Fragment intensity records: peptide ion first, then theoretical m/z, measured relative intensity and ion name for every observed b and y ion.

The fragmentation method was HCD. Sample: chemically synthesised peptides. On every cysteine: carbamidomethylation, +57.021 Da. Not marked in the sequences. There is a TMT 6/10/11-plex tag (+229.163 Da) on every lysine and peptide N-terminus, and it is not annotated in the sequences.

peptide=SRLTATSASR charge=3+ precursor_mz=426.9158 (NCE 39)
175.119	999	y1
237.155	460	b2^2
262.151	110	y2
333.188	160	y3
420.220	589	y4
430.264	70	b6^2
473.780	579	b7^2
509.298	380	b8^2
521.268	679	y5
552.814	300	b9^2
592.305	480	y6
693.353	280	y7
806.437	80	y8

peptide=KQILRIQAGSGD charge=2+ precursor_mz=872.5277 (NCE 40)
134.045	182	y1
191.066	363	y2
278.098	242	y3
587.428	999	b1
605.924	484	b6^2
669.953	454	b7^2
705.471	182	b8^2
715.487	757	b2
733.982	303	b9^2
777.498	182	b10^2
803.401	303	y8
806.009	212	b11^2
828.571	515	b3
916.485	363	y9
941.655	303	b4
1157.627	303	y11

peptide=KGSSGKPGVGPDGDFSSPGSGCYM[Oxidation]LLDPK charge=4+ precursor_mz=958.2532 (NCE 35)
237.168	10	y2^2
376.276	90	y1
473.328	999	y2
585.684	30	b12^3
587.428	20	b1
588.355	150	y3
616.900	80	b6^2
643.033	40	b14^3
692.056	10	b15^3
693.937	20	b8^2
701.440	100	y4
721.067	20	b16^3
743.471	60	b9^2
750.077	20	b17^3
771.982	30	b10^2
791.894	20	y12^2
801.435	10	b19^3
814.524	60	y5
849.453	10	b21^3
878.022	130	b12^2
902.797	10	b22^3
961.559	20	y6
964.046	110	b14^2
1037.580	30	b15^2
1081.096	50	b16^2
1124.622	90	y7
1201.650	20	b19^2
1232.793	50	b6
1245.166	10	b20^2
1273.676	10	b21^2

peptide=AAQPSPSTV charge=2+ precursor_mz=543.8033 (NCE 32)
118.086	30	y1
219.134	240	y2
301.207	40	b1
306.166	30	y3
372.244	110	b2
403.219	340	y4
500.303	799	b3
587.304	30	y6
597.356	40	b4
684.388	999	b5
868.473	100	b7

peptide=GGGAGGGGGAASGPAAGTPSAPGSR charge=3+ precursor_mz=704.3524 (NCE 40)
175.119	200	y1
262.151	20	y2
287.192	40	b1
336.177	70	y7^2
344.213	40	b2
401.235	60	b3
415.212	90	y9^2
416.225	470	y4
450.730	30	y10^2
472.272	180	b4
487.262	120	y5
529.293	160	b5
574.294	130	y6
586.315	160	b6
643.336	140	b7
671.347	919	y7
700.358	190	b8
757.379	999	b9
772.395	160	y8
828.416	689	b10
829.416	979	y9
899.453	350	b11
900.453	529	y10
971.490	150	y11
986.485	240	b12
1043.507	460	b13
1068.543	310	y12
1125.565	150	y13
1211.597	30	b15
1212.597	130	y14
1283.634	50	y15

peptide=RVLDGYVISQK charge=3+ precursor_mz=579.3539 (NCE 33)
252.671	30	y2^2
296.187	70	y3^2
352.729	30	y4^2
357.229	519	b4^2
376.276	350	y1
385.740	70	b5^2
402.263	10	y5^2
467.271	340	b6^2
504.334	260	y2
516.806	709	b7^2
573.348	659	b8^2
591.366	999	y3
616.864	130	b9^2
680.893	50	b10^2
704.450	370	y4
713.451	60	b4
770.472	20	b5
803.519	50	y5
933.536	140	b6
1023.604	90	y7
1032.604	160	b7
1145.688	30	b8

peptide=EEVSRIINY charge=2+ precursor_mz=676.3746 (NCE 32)
182.081	77	y1
296.124	282	y2
359.213	320	b1
409.208	51	y3
415.732	653	b5^2
472.274	192	b6^2
488.255	448	b2
528.816	500	b7^2
585.838	999	b8^2
587.324	563	b3
674.356	205	b4
678.393	90	y5
765.425	179	y6
830.457	115	b5
864.494	448	y7
943.541	64	b6
993.536	500	y8
1056.625	77	b7
1170.668	38	b8

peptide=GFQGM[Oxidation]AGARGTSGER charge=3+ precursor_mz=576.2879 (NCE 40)
175.119	999	y1
181.095	10	y3^2
287.192	160	b1
304.162	30	y2
361.183	100	y3
381.696	30	y7^2
417.215	70	y8^2
434.260	300	b2
445.726	150	y9^2
448.215	230	y4
481.244	400	y10^2
561.290	30	b9^2
562.319	210	b3
606.284	589	y6
619.340	699	b4
640.324	10	b11^2
712.351	30	b13^2
762.385	20	y7
766.376	60	b5
776.872	30	b14^2

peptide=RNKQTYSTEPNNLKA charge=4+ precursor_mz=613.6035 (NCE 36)
429.290	30	b3^2
443.271	120	y6^2
446.263	60	b7^3
447.313	999	y2
479.945	80	b8^3
522.960	539	b9^3
555.310	310	b10^3
560.397	240	y3
593.325	300	b11^3
625.375	70	b6^2
631.339	180	b12^3
668.891	90	b7^2
674.440	200	y4
719.414	170	b8^2
783.936	959	b9^2
788.483	100	y5
889.484	210	b11^2
946.505	120	b12^2

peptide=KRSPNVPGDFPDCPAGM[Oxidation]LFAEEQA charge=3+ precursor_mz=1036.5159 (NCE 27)
218.114	260	y2
347.156	150	y3
476.199	90	y4
521.332	80	b5^2
547.236	130	y5
570.866	549	b6^2
705.417	999	b9^2
778.951	929	b10^2
884.991	999	b12^2
1049.051	480	b15^2
1077.562	180	b16^2
1151.080	420	b17^2
1179.535	230	y11
1207.622	400	b18^2
1281.156	430	b19^2
1316.674	240	b20^2
1381.196	310	b21^2
1409.827	170	b9

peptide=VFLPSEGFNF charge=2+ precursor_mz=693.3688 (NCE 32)
166.086	50	y1
280.129	130	y2
329.239	80	b1
476.307	250	b2
589.391	999	b3
686.444	20	b4
773.476	180	b5
797.346	20	y7
902.518	250	b6
959.540	629	b7
1106.608	180	b8
1220.651	30	b9

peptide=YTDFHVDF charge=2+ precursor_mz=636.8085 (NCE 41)
166.086	20	y1
281.113	20	y2
393.234	50	b1
447.221	20	b5^2
494.281	40	b2
609.308	999	b3
756.377	400	b4
893.435	10	b5

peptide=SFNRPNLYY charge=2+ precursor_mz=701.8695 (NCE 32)
182.081	229	y1
317.202	410	b1
345.145	459	y2
367.711	410	b4^2
464.271	442	b2
473.259	540	b6^2
529.801	508	b7^2
578.314	524	b3
611.333	999	b8^2
669.324	246	y5
734.415	229	b4
825.425	115	y6
831.467	33	b5
939.468	164	y7
945.510	131	b6
1058.594	147	b7
1086.537	393	y8
1221.658	49	b8

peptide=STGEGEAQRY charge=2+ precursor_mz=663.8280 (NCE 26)
317.202	125	b1
418.250	125	b2
537.278	562	y4
573.291	687	b9^2
604.314	562	b4
723.342	437	y6
790.378	999	b6
861.415	250	b7
909.406	125	y8
989.474	250	b8
1010.454	187	y9